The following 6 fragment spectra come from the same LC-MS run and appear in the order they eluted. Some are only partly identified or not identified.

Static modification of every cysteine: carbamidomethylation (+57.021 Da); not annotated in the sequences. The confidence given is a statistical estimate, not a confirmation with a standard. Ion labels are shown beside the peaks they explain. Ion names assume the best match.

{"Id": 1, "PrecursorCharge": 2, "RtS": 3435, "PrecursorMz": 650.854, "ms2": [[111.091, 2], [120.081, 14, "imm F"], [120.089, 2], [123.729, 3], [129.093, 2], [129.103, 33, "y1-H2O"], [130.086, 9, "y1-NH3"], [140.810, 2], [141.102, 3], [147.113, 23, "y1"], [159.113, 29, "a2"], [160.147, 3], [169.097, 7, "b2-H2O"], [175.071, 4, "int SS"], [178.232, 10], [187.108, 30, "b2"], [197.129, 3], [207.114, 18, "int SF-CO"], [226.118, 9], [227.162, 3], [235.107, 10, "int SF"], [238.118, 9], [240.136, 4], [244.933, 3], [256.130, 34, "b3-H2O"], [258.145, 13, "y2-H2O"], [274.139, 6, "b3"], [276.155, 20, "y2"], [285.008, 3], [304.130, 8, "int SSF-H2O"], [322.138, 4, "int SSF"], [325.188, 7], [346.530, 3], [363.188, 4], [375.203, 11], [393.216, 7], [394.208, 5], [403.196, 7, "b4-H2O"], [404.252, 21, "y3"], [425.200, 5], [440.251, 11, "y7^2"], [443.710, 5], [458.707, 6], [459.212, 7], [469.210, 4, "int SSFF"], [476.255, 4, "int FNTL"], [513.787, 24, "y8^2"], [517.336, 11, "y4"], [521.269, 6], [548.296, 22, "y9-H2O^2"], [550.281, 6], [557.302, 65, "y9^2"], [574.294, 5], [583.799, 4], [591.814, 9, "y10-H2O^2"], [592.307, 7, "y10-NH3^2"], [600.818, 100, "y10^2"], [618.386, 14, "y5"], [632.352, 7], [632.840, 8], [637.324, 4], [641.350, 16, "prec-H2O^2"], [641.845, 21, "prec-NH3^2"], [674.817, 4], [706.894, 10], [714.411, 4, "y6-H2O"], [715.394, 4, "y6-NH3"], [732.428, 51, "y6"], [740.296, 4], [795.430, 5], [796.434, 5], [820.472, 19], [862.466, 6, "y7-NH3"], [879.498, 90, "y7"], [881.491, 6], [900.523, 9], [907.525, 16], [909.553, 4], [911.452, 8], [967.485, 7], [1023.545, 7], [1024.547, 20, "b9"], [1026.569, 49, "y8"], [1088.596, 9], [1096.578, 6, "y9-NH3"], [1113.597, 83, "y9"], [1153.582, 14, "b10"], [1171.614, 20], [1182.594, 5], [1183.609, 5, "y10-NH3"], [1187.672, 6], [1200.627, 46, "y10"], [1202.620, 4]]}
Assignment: VSSFFNTLKEK as its M+1 isotope
Confidence: high, 99%

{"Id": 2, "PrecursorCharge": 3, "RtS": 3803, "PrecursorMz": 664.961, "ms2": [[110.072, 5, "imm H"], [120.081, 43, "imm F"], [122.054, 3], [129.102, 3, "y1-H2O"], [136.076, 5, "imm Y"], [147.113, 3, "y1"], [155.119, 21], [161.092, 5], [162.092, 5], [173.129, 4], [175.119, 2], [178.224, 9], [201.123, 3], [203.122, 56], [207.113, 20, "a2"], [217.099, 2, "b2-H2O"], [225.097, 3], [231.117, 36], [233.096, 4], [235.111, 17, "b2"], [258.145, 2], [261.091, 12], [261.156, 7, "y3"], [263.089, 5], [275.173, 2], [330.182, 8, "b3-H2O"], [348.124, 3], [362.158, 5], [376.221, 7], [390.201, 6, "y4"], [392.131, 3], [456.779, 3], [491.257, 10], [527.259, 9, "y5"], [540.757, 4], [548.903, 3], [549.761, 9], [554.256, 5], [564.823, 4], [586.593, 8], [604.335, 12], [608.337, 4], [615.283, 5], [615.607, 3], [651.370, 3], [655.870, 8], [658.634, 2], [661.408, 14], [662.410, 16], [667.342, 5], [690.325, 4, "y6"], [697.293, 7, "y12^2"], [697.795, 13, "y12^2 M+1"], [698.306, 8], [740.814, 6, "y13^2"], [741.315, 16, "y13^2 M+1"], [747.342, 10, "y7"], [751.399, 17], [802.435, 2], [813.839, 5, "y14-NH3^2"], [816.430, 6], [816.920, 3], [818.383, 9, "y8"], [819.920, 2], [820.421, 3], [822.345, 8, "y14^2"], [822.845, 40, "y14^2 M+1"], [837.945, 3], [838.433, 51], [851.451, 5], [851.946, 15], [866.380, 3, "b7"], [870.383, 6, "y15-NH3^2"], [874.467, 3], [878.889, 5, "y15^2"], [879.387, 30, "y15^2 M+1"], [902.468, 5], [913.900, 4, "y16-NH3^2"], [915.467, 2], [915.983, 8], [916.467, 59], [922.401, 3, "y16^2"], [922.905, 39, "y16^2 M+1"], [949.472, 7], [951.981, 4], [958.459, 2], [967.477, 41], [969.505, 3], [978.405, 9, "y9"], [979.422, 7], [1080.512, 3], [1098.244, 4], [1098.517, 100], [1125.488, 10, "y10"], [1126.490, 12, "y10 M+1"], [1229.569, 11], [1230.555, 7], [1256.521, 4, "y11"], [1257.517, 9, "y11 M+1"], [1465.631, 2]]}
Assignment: FSIYSHMFCAGYHEGGK as its M+2 isotope
Confidence: high, 99%

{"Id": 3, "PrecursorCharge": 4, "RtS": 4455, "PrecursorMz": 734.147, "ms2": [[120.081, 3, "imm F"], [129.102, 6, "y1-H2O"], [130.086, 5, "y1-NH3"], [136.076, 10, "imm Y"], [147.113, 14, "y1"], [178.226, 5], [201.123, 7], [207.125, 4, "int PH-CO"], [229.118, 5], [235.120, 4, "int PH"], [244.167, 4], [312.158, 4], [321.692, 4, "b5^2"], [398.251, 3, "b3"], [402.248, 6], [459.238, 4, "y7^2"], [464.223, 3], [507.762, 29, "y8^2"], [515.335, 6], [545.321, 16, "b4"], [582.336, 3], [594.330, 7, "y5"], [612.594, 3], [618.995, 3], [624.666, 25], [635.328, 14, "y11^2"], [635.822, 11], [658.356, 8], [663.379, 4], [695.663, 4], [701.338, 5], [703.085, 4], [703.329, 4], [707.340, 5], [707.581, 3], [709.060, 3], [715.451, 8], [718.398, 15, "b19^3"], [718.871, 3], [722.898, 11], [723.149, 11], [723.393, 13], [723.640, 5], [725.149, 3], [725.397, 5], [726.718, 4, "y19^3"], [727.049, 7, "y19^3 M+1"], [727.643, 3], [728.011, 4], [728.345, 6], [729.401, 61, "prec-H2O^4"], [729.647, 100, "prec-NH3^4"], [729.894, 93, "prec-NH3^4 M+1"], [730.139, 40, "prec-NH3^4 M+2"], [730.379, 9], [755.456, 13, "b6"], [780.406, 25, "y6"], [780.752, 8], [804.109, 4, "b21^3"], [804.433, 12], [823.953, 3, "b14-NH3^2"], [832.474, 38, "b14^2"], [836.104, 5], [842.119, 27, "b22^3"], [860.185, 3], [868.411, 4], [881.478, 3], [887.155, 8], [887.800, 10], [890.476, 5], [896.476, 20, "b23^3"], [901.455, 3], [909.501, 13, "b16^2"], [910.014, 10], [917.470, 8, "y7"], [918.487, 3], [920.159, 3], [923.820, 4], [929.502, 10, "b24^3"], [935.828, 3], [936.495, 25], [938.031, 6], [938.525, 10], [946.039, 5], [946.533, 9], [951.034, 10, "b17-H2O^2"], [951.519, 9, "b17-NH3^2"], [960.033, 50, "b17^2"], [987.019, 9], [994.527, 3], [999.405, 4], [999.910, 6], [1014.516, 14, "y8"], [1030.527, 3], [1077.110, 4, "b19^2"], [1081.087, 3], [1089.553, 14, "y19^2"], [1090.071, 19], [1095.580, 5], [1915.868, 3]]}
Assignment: RLQFPLPTSQRPLEPGTPHWANYVK as its M+1 isotope
Confidence: high, 99%

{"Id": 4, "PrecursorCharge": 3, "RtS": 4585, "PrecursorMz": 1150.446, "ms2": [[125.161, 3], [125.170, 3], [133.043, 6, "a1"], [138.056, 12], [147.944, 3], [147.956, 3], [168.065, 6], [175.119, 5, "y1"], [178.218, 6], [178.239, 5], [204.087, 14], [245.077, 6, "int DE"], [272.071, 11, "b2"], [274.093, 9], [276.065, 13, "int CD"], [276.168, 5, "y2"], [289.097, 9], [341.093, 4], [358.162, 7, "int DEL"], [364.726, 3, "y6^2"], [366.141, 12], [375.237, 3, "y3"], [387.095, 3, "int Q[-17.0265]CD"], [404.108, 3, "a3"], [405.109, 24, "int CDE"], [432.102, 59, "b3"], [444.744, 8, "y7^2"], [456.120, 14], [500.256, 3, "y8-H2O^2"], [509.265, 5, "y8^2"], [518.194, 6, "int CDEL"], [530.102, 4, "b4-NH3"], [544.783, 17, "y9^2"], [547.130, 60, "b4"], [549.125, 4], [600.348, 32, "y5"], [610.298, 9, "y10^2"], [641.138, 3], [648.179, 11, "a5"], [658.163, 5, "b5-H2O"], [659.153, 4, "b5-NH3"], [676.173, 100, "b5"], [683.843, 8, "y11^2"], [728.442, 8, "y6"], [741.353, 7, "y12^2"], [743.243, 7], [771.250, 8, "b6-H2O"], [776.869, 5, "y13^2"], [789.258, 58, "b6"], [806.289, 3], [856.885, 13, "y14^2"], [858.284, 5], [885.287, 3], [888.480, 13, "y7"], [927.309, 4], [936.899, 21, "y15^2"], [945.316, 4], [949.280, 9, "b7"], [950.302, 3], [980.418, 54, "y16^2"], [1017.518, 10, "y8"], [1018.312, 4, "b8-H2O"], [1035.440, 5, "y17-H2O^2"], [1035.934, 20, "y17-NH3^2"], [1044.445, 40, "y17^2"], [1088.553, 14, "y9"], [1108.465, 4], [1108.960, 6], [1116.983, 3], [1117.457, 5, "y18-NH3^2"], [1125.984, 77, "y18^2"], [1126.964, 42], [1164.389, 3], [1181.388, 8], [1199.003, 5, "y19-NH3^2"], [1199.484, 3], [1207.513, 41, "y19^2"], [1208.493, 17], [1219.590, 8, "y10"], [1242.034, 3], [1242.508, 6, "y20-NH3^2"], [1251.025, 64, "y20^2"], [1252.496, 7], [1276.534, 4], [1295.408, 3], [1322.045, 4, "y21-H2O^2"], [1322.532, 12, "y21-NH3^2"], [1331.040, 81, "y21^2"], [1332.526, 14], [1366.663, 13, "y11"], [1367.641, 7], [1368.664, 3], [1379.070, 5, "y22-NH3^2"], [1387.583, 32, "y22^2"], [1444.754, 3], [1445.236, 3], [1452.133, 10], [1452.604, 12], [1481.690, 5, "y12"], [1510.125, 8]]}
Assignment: CQ[-17.0265]CDELCSYYQSCCADFMAECKPQVTR
Confidence: medium, 75%

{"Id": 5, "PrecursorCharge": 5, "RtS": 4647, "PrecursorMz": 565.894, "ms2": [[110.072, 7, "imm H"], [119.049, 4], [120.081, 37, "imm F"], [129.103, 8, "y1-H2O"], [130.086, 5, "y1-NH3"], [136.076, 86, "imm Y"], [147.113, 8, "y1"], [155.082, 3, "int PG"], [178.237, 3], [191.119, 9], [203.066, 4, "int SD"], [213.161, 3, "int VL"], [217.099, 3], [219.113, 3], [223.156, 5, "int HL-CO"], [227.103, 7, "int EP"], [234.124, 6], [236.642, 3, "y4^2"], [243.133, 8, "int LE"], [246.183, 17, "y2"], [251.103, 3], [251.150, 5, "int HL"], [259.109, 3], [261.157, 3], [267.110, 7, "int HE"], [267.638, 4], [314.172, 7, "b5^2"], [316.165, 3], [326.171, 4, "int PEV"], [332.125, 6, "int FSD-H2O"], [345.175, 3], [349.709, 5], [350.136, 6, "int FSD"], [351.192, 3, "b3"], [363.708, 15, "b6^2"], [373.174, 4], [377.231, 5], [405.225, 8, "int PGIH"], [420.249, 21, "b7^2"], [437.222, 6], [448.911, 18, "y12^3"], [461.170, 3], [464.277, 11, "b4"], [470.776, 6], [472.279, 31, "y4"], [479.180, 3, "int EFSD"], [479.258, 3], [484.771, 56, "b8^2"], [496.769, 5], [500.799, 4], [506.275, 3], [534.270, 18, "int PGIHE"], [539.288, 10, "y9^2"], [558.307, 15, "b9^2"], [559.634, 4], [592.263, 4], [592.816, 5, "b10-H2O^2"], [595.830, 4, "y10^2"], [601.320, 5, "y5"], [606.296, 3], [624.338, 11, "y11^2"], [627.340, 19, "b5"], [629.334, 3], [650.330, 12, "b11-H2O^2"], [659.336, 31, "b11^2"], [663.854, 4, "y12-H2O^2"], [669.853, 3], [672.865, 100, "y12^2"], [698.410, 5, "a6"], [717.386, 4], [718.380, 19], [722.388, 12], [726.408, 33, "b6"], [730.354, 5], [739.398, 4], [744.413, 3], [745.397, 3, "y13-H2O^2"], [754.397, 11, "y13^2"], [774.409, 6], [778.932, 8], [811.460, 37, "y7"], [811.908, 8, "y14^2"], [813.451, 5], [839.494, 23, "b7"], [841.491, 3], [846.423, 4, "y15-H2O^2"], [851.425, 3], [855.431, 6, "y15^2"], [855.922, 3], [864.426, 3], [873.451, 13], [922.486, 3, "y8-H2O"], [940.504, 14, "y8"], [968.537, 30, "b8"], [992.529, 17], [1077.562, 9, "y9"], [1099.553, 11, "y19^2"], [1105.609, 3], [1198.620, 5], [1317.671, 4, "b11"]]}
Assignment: GRHLYVLEFSDYPGIHEPLEPEVK as its M+1 isotope
Confidence: high, 99%

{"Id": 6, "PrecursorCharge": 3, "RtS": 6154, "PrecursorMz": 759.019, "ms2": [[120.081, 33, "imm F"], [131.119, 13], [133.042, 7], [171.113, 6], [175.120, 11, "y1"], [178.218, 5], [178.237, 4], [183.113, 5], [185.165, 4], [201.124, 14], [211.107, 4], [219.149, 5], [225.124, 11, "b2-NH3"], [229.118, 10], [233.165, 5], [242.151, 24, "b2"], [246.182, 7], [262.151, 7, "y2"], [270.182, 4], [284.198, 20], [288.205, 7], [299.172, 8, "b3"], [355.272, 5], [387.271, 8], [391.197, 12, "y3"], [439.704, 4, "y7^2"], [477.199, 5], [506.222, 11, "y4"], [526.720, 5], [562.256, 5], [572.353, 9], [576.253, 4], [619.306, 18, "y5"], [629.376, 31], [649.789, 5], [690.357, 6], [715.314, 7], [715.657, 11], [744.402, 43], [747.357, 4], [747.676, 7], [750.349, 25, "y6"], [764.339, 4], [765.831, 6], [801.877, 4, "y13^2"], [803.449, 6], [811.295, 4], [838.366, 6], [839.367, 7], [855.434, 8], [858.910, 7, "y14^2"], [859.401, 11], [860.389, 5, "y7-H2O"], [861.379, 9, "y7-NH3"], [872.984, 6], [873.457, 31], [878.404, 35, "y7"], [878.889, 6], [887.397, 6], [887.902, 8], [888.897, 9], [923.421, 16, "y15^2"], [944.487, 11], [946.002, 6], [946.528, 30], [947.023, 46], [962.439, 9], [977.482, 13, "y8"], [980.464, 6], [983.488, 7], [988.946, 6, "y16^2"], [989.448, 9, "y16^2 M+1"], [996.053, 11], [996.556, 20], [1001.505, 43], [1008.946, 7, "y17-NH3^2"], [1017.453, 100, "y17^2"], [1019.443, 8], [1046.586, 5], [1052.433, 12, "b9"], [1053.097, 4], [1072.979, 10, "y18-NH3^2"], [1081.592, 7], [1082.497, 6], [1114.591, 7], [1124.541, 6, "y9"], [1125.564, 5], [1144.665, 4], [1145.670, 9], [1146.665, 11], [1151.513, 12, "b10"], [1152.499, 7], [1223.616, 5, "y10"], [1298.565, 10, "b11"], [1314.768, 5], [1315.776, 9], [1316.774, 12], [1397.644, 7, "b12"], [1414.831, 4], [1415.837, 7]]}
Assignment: LQGMENLEDVFVQMLDESR plus a sodium ion in place of a proton (+21.982 Da), site not determined
Confidence: fairly high, 90%

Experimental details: Protease used: trypsin. The instrument in this experiment was Orbitrap Fusion Lumos; ions were fragmented by HCD.